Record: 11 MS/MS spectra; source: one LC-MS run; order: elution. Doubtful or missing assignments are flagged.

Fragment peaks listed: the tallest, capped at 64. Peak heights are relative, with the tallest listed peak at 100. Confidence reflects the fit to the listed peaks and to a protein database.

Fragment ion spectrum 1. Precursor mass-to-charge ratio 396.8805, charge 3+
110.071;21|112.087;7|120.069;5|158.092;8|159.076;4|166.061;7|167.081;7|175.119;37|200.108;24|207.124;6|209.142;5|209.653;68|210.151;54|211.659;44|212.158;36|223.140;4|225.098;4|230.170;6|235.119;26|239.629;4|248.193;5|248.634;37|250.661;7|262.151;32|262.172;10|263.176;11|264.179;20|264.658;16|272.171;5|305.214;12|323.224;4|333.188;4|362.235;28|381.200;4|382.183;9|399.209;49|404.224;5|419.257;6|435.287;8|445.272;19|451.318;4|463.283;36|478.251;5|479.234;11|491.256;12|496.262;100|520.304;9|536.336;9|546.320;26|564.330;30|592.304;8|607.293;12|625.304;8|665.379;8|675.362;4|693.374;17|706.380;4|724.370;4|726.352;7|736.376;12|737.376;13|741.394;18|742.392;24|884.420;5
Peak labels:
y1: 175.119
y2: 262.151
y3: 399.209
y3^2: 200.108
y4: 496.262
y4^2: 248.634
y5: 625.304
y6: 726.352
b1: 362.235
b2: 463.283
b3: 564.330
b4: 693.374
y1-17: 158.092
y3-18: 381.200
y3-17: 382.183
y4-18: 478.251
y4-17: 479.234
y4-18^2: 239.629
y5-18: 607.293
b2-18: 445.272
b3-18: 546.320
b4-18: 675.362
a2: 435.287
a3: 536.336
a4: 665.379
int(PH-28): 207.124
int(HS): 225.098
int(PH): 235.119
immonium H: 110.071
immonium R-17: 112.087
tag ion: 305.214
Proposed sequence: (+304.21)-GTTEPHSR
Confidence: confident, 99%
Other possibilities: nothing close
Modified residues: a TMTpro tag on the N-terminus | Molecular formula: C43[13C]7H82N14[15N]2O17 | Backbone bonds with an ion: 7 of 7 | Observed mass: 1187.620 Da

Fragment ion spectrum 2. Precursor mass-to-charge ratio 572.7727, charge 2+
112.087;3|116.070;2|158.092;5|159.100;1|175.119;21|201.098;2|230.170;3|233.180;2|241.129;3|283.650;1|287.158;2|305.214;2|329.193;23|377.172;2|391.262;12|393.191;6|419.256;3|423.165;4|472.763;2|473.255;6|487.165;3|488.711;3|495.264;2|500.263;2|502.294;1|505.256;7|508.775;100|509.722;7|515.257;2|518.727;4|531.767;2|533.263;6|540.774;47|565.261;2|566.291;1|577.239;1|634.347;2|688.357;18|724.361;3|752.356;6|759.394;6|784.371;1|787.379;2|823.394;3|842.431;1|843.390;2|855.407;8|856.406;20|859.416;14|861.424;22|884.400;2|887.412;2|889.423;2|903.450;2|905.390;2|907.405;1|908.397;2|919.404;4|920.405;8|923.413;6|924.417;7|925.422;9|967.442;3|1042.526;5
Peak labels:
y1: 175.119
y3: 393.191
b1: 419.256
b2: 566.291
b4: 752.356
b5: 823.394
y1-17: 158.092
y3-64: 329.193
y5-64: 515.257
b2-64: 502.294
b4-64: 688.357
b5-64: 759.394
a1: 391.262
a4: 724.361
p-64^2: 540.774
immonium R-17: 112.087
tag ion: 305.214
Proposed sequence: (+304.21)-NM(+15.99)ADAM(+15.99)R
Confidence: fairly confident, 90%
Other possibilities: nothing close
Modified residues: a TMTpro tag on the N-terminus, oxidation on M2 and oxidation on M6 | Molecular formula: C38[13C]7H78N12[15N]2O16S2 | Backbone bonds with an ion: 5 of 6 | Observed mass: 1143.531 Da

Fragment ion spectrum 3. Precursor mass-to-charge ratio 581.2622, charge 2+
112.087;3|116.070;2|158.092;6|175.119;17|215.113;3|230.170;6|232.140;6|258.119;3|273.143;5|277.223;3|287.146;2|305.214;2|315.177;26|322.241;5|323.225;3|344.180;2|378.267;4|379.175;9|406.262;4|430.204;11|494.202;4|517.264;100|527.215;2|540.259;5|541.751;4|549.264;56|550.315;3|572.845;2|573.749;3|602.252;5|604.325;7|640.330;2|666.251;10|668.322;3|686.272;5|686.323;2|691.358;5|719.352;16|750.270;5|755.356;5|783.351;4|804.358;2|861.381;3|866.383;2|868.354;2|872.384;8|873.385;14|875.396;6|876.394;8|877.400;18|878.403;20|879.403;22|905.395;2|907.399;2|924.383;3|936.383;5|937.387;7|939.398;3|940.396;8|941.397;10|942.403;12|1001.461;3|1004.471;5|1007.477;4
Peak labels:
y1: 175.119
y2: 232.140
y3: 379.175
y4: 494.202
b1: 406.262
b3: 668.322
b4: 783.351
y1-17: 158.092
y2-17: 215.113
y3-64: 315.177
y4-64: 430.204
b3-64: 604.325
b4-64: 719.352
b5-64: 866.383
a1: 378.267
a3: 640.330
a4: 755.356
p-64^2: 549.264
immonium R-17: 112.087
tag ion: 305.214
Proposed sequence: (+304.21)-TM(+15.99)DDM(+15.99)GR
Confidence: fairly confident, 90%
Other possibilities: nothing close
Modified residues: a TMTpro tag on the N-terminus, oxidation on M2 and oxidation on M5 | Molecular formula: C38[13C]7H77N11[15N]2O18S2 | Backbone bonds with an ion: 5 of 6 | Observed mass: 1160.510 Da

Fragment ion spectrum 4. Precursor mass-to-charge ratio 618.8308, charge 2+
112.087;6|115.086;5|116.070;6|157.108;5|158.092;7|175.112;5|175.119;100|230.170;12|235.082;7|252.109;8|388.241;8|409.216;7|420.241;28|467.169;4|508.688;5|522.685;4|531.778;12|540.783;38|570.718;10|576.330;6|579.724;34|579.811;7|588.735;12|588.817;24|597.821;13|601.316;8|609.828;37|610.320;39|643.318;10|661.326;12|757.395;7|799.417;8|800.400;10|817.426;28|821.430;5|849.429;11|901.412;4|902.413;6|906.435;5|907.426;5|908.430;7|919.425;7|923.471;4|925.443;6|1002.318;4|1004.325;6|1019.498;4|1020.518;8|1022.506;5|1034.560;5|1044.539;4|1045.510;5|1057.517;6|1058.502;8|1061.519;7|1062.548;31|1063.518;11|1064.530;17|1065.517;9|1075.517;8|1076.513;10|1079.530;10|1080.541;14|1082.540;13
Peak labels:
y1: 175.119
y3: 388.241
y8: 817.426
y8^2: 409.216
b1: 420.241
b3: 576.330
b6: 849.429
b8: 1062.548
b8^2: 531.778
y1-18: 157.108
y1-17: 158.092
y8-18: 799.417
y8-17: 800.400
b8-18: 1044.539
a6: 821.430
a8: 1034.560
p-18^2: 609.828
p-17^2: 610.320
immonium R-17: 112.087
Proposed sequence: (+304.21)-DGVGSEGRR
Confidence: fairly confident, 85%
Other possibilities: nothing close
Modified residues: a TMTpro tag on the N-terminus | Molecular formula: C43[13C]7H86N16[15N]2O18 | Backbone bonds with an ion: 4 of 8 | Observed mass: 1235.647 Da

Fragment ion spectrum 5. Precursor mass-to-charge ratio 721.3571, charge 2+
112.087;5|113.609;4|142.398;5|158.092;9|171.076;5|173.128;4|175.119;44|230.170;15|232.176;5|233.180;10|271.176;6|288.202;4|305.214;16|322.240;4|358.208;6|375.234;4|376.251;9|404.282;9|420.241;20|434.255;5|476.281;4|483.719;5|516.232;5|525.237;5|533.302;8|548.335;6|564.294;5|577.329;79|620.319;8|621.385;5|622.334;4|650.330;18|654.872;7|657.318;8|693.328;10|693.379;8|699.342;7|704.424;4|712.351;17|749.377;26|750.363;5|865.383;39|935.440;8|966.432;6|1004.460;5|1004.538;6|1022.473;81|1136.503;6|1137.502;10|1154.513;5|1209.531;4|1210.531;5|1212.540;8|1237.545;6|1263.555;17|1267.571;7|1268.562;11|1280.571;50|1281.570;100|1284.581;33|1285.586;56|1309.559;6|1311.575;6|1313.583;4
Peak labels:
y1: 175.119
y2: 288.202
y3: 375.234
y4: 476.281
y5: 577.329
y7: 749.377
y9: 935.440
y10: 1022.473
b1: 420.241
b3: 564.294
b5: 750.363
b6: 865.383
b7: 966.432
b9: 1154.513
y1-17: 158.092
y2-17: 271.176
y3-17: 358.208
y10-18: 1004.460
b9-18: 1136.503
p-18^2: 712.351
immonium R-17: 112.087
tag ion: 305.214
Proposed sequence: (+304.21)-DSGEGDTTSLR
Confidence: confident, 99%
Other possibilities: nothing close
Modified residues: a TMTpro tag on the N-terminus | Molecular formula: C51[13C]7H97N15[15N]2O25 | Backbone bonds with an ion: 10 of 10 | Observed mass: 1440.700 Da

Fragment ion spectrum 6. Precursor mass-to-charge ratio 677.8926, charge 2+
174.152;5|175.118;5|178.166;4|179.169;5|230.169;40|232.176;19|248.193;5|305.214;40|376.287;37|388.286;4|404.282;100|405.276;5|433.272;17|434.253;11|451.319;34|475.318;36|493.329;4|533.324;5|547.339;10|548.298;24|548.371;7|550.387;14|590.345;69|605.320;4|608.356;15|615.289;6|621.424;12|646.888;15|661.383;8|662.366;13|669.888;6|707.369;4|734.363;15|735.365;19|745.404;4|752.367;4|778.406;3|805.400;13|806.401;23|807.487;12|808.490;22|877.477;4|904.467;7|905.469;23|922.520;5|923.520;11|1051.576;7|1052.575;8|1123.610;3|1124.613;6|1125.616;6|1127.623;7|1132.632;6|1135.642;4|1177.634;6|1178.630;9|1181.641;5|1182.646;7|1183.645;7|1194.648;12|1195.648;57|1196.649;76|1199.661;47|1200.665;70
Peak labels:
y1: 451.319
y2: 550.387
y3: 621.424
y5: 807.487
b1: 434.253
b2: 548.298
b4: 734.363
b5: 805.400
b6: 904.467
tag ion: 305.214
Proposed sequence: (+304.21)-ENDAAVK(+304.21)
Confidence: leaning, 80%
Other possibilities: (+304.21)-EENGAVK(+304.21), doubtful, 10%
More than one sequence is compatible with the scan.
Observed mass: 1353.771 Da

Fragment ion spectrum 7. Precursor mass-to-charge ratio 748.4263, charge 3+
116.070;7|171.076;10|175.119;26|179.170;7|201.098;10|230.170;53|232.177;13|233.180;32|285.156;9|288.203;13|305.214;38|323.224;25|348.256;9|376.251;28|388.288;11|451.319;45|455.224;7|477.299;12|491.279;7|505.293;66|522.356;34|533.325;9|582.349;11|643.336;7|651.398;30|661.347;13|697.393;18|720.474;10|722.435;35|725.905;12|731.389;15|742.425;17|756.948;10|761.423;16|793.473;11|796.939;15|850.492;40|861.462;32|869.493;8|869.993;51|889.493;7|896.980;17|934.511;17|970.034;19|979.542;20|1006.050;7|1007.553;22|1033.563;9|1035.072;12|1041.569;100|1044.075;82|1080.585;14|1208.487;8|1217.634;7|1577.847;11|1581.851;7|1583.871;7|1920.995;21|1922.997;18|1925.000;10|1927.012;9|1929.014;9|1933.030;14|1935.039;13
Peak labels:
y1: 451.319
y2: 522.356
y3: 651.398
y4: 722.435
y5: 793.473
y6: 850.492
y7: 979.542
y8: 1080.585
y9^2: 756.948
y11^2: 869.993
y12^2: 934.511
b1: 376.251
b2: 505.293
b4: 731.389
b5^2: 582.349
b7^2: 697.393
b8^2: 725.905
b9^2: 761.423
b10^2: 796.939
b11^2: 861.462
b12^2: 896.980
a1: 348.256
a2: 477.299
p-18^3: 742.425
int(PEK(+304.21)TE): 889.493
tag ion: 305.214
Proposed sequence: (+304.21)-AEPEK(+304.21)TEGAAEAK(+304.21)
Confidence: confident, 99%
Other possibilities: nothing close
Modified residues: a TMTpro tag on the N-terminus, a TMTpro tag on K5 and a TMTpro tag on K13 | Molecular formula: C79[13C]21H166N18[15N]6O32 | Backbone bonds with an ion: 11 of 12 | Observed mass: 2242.257 Da

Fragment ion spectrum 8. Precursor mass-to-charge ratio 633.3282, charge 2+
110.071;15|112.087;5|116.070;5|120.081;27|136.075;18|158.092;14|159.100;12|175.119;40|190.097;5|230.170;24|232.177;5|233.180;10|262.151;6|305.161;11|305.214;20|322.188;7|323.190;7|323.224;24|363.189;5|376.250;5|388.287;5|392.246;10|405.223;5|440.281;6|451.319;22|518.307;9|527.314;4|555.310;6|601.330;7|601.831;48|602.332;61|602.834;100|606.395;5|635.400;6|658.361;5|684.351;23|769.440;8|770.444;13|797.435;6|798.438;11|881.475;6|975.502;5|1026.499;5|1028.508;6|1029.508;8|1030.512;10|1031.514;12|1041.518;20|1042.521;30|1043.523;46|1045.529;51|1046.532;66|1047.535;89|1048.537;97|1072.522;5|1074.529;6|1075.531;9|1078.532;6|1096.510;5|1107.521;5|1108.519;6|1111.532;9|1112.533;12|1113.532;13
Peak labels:
y1: 175.119
y2: 322.188
b1: 392.246
b2: 555.310
b3: 684.351
b4: 797.435
y1-17: 158.092
y2-17: 305.161
y3-64: 405.223
y4-64: 518.307
a2: 527.314
a4: 769.440
p-64^2: 601.330
immonium R-17: 112.087
immonium F: 120.081
immonium Y: 136.075
tag ion: 305.214
Proposed sequence: (+304.21)-SYEIM(+15.99)FR
Confidence: fairly confident, 90%
Other possibilities: nothing close
Modified residues: a TMTpro tag on the N-terminus and oxidation on M5 | Molecular formula: C51[13C]7H89N11[15N]2O16S | Backbone bonds with an ion: 6 of 6 | Observed mass: 1264.642 Da

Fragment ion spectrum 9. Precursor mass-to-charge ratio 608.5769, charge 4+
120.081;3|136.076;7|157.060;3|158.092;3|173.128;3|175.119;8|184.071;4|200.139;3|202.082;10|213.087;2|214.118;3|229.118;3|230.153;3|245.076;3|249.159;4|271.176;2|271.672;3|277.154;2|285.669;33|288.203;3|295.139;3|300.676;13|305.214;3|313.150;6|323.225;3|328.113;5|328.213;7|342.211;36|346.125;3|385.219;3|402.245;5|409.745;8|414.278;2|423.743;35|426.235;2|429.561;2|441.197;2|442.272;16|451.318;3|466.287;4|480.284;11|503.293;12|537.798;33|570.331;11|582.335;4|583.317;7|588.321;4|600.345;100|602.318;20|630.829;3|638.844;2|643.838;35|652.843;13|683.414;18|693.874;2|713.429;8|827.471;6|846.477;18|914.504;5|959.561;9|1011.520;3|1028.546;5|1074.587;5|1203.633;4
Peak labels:
y1: 175.119
y2: 288.203
y3: 402.245
y4: 503.293
y5: 600.345
y5^2: 300.676
y6: 713.429
y7: 827.471
y8: 914.504
y9: 1028.546
b1: 442.272
b2: 570.331
b2^2: 285.669
b3: 683.414
b3^2: 342.211
b4: 846.477
b4^2: 423.743
b5: 959.561
b5^2: 480.284
b6: 1074.587
b6^2: 537.798
b7: 1203.633
b7^2: 602.318
b8^2: 652.843
y1-17: 158.092
y2-17: 271.176
y3-17: 385.219
y5-18: 582.335
y5-17: 583.317
y9-17: 1011.520
b2-17^2: 277.154
b8-18^2: 643.838
a1: 414.278
int(NS-18): 184.071
int(NS): 202.082
int(VN): 214.118
int(ID): 229.118
int(DE): 245.076
int(PTN-18): 295.139
int(PTN): 313.150
int(DET-18): 328.113
int(DET): 346.125
int(NIPT): 426.235
immonium Y: 136.076
tag ion: 305.214
Proposed sequence: (+304.21)-HQLYIDETVNSNIPTNLR
Confidence: confident, 99%
Other possibilities: nothing close
Modified residues: a TMTpro tag on the N-terminus | Molecular formula: C100[13C]7H172N28[15N]2O34 | Backbone bonds with an ion: 17 of 17 | Observed mass: 2430.278 Da

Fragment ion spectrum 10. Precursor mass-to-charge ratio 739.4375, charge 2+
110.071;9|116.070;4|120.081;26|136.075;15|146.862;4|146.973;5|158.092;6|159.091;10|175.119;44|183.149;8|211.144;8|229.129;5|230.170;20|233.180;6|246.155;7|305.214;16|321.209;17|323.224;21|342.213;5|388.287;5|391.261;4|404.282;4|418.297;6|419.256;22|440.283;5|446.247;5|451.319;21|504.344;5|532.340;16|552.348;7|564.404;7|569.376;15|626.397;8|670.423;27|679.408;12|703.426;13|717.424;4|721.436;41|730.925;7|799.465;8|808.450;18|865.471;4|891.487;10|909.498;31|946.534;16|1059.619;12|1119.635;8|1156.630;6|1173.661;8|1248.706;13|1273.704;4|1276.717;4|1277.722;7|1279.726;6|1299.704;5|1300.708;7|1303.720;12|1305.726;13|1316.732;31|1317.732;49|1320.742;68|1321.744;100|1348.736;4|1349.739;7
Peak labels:
y1: 175.119
y2: 246.155
y5: 569.376
y6: 670.423
y7: 799.465
y8: 946.534
y9: 1059.619
b1: 419.256
b2: 532.340
b3: 679.408
b4: 808.450
b5: 909.498
b7: 1119.635
y1-17: 158.092
y2-17: 229.129
y3-17: 342.213
y5-17: 552.348
b5-18: 891.487
a1: 391.261
a2: 504.344
p-17^2: 730.925
immonium F: 120.081
tag ion: 305.214
Proposed sequence: (+304.21)-NLFETPILAR
Confidence: confident, 99%
Other possibilities: nothing close
Modified residues: a TMTpro tag on the N-terminus | Molecular formula: C62[13C]7H113N15[15N]2O18 | Backbone bonds with an ion: 8 of 9 | Observed mass: 1476.860 Da

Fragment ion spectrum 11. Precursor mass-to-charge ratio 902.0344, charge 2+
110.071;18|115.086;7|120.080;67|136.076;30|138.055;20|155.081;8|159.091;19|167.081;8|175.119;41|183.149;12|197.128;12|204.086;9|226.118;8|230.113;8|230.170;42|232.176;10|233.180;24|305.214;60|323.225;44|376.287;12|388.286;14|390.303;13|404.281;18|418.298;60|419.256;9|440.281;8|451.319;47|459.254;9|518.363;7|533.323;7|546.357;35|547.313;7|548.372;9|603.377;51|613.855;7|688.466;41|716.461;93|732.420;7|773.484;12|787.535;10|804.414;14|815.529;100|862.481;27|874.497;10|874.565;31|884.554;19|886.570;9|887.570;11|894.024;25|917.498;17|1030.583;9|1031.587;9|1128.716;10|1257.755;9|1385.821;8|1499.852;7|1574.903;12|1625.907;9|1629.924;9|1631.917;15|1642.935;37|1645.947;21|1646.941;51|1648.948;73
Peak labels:
y1: 175.119
y7: 773.484
y8: 886.570
b1: 419.256
b2: 547.313
b4: 804.414
b5: 917.498
b6: 1030.583
tag ion: 305.214
b6 M+1: 1031.587
Proposed sequence: (+304.21)-NQEQLLTLASILR
Confidence: fairly confident, 90%
Other possibilities: nothing close
Modified residues: a TMTpro tag on the N-terminus | Molecular formula: C73[13C]7H140N20[15N]2O24 | Backbone bonds with an ion: 6 of 12 | Observed mass: 1802.054 Da

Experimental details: This sample is of Homo sapiens origin. The digesting enzyme was trypsin. Spectra were recorded on Orbitrap Exploris 480 using HCD fragmentation.